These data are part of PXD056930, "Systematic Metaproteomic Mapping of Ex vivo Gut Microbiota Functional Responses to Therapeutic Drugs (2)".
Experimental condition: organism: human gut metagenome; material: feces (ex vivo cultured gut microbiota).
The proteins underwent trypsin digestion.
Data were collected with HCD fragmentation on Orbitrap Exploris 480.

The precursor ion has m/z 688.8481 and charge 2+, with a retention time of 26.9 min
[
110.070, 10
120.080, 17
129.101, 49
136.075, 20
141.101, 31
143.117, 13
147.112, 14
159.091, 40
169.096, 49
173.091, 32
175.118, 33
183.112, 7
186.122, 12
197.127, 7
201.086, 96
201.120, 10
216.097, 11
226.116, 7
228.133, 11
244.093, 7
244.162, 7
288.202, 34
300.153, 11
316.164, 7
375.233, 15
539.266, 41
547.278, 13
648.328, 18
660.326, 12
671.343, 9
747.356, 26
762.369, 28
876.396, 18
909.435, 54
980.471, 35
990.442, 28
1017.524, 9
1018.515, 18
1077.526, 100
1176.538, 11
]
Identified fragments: 175.118: y_1; 375.233: y_3; 547.278: y_5; 648.328: y_6; 762.369: y_7; 909.435: y_8; 980.471: y_9; 1077.526: y_10; 539.266: y_10 2+; 201.086: b_2; 300.153: b_3; 173.091: a_2; 141.101: internal-PA-CO; 169.096: internal-PA; 183.112: internal-TV-H2O; 197.127: internal-VP; 201.120: internal-TV; 216.097: internal-NT; 316.164: internal-PAF; 120.080: imm. F
Proposed peptides:
  AEVPAFNTGDTVR: 0.90
Modified residues: none | Formula: C59H93N17O21 | Theoretical neutral mass: 1375.6732 Da | Precursor mass error: +6.1 ppm | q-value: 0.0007 | Order not fixed by the main ion series: A1-E2, G9-D10, T11-V12